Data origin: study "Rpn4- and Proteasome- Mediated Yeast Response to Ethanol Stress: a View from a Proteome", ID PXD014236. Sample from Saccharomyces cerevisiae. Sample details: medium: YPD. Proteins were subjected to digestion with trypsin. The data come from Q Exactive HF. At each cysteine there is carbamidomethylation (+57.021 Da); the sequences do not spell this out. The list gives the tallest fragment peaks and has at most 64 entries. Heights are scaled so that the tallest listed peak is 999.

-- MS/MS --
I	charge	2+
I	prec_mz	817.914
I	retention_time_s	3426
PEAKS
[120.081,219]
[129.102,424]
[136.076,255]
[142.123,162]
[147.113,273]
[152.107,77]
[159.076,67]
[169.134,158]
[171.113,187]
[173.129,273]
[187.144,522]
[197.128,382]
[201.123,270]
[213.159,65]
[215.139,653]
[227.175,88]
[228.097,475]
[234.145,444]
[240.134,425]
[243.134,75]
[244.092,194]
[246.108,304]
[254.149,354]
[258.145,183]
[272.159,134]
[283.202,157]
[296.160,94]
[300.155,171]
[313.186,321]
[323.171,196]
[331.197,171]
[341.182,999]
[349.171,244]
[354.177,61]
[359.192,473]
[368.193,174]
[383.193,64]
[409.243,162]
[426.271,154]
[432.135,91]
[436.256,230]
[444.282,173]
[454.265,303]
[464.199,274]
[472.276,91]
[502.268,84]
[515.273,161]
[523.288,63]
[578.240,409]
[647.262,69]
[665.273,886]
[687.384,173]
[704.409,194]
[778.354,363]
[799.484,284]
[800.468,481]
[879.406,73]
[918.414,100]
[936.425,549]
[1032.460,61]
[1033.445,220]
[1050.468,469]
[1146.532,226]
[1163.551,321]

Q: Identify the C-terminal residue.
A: Lysine, K.

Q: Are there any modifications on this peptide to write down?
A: No modification to report.

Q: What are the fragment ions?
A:
ion	m/z
y(1)-H2O	129.102
y(1)	147.113
int(TG)	159.076
int(SI-CO)	173.129
a(2)	187.144
b(2)-H2O	197.128
int(SI)	201.123
b(2)	215.139
int(II)	227.175
int(TGS-H2O)	228.097
y(2)	234.145
int(GSI-H2O)	240.134
int(TGS)	246.108
b(3)-H2O	254.149
int(GSI)	258.145
b(3)	272.159
a(4)	331.197
b(4)-H2O	341.182
y(3)	349.171
b(4)	359.192
int(SNDD)	432.135
a(5)	444.282
b(5)-H2O	454.265
y(4)	464.199
b(5)	472.276
y(5)	578.240
y(6)-H2O	647.262
y(6)	665.273
y(7)	778.354
y(8)	879.406
y(9)-H2O	918.414
y(9)	936.425
y(10)-H2O	1032.460
y(10)-NH3	1033.445
y(10)	1050.468
y(11)-NH3	1146.532
y(11)	1163.551

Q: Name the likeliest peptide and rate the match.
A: LTGSIINGTLSNDDSK
Estimated probability: 0.99
Other possibilities: n/a